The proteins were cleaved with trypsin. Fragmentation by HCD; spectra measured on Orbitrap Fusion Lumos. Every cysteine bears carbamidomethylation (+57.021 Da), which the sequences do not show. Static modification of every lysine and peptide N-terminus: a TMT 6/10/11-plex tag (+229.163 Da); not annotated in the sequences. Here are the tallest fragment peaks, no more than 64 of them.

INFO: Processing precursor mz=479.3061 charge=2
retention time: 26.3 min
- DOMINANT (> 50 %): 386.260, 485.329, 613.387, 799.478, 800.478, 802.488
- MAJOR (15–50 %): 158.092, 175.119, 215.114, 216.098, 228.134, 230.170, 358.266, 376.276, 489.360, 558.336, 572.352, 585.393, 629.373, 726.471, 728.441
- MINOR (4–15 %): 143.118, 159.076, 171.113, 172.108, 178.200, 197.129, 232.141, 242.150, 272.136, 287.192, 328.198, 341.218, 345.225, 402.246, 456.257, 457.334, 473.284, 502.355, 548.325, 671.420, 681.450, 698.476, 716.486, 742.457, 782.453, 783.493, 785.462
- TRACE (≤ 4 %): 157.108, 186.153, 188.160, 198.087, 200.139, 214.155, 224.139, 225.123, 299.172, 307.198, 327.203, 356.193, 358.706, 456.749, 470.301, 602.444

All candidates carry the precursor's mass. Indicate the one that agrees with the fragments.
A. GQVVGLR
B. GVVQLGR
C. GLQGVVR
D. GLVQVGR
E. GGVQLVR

Candidate B. Tally of matched b and y ions: 6 for A, 12 for B, 5 for C, 7 for D and 4 for E.

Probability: 99%
Identified fragments: int LG-CO 143.118; y1-H2O 157.108; y1-NH3 158.092; int LG 171.113; y1 175.119; int VQ-CO 200.139; int QL-CO 214.155; y2-NH3 215.114; int VQ 228.134; whole tag 230.170; y2 232.141; int QL 242.150; b1 287.192; int QLG 299.172; int VVQ 327.203; y3-NH3 328.198; int VQL 341.218; y3 345.225; a2 358.266; b2 386.260; y4-NH3 456.257; a3 457.334; prec-H2O++ 470.301; y4 473.284; b3 485.329; y5 572.352; a4 585.393; b4 613.387; y6 671.420; a5 698.476; b5 726.471; b6 783.493